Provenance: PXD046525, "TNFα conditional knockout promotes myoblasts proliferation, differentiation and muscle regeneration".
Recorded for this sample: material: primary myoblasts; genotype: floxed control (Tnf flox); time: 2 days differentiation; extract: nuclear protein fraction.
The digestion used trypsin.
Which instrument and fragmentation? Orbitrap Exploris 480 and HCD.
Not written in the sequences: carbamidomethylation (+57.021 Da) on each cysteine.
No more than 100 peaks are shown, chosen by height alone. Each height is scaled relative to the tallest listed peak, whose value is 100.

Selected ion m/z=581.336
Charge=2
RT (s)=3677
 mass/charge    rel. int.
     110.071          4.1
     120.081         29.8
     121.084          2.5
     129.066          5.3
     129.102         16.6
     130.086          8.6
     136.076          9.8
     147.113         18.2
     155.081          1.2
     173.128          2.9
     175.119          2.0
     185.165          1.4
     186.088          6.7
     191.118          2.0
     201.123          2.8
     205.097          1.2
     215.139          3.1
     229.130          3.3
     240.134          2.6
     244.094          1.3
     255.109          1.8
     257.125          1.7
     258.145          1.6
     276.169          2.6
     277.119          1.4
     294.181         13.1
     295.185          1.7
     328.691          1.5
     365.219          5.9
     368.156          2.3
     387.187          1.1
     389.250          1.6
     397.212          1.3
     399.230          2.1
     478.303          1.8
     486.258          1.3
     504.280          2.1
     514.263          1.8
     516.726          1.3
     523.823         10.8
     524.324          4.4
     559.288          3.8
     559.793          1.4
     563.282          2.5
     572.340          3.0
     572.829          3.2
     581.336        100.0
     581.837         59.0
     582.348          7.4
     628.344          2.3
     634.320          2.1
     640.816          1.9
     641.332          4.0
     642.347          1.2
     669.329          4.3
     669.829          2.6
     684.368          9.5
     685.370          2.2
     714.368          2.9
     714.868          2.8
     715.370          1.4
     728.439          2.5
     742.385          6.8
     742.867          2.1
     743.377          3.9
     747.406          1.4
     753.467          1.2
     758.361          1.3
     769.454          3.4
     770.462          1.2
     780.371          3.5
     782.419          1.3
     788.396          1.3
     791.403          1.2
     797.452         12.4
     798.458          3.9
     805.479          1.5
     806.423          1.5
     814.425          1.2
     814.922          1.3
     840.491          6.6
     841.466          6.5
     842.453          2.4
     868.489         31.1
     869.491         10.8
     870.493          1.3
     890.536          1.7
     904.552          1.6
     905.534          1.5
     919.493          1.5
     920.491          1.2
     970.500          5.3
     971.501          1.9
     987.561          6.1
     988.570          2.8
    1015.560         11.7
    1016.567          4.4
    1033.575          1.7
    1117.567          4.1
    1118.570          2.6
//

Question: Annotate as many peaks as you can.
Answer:
147.113  y(1)
294.181  y(2)
365.219  y(3)
478.303  y(4)
890.536  y(8)
523.823  y(9)++
514.263  b(4)
684.368  b(6)
797.452  b(7)
399.230  b(7)++
868.489  b(8)
1015.560  b(9)
129.102  y(1)-H2O
130.086  y(1)-NH3
255.109  b(2)-NH3
769.454  a(7)
840.491  a(8)
987.561  a(9)
581.336  precursor++
120.081  immonium F
121.084  immonium F 13C
295.185  y(2) 13C
524.324  y(9)++ 13C
581.837  precursor++ 13C
685.370  b(6) 13C
770.462  a(7) 13C
798.458  b(7) 13C
869.491  b(8) 13C
870.493  b(8) 13C2
988.570  a(9) 13C
1016.567  b(9) 13C

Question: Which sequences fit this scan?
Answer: DRLEGLLAFK
Confidence: firm
Another precursor seems to contribute: GAGAFGYFEVTHDITR [z=3] - b(2) 129.066, y(1) 175.119, b(3) 186.088, b(4) 257.125, y(2) 276.169, y(3) 389.250, y(4) 504.280, y(6) 742.385, y(8) 970.500, y(9) 1117.567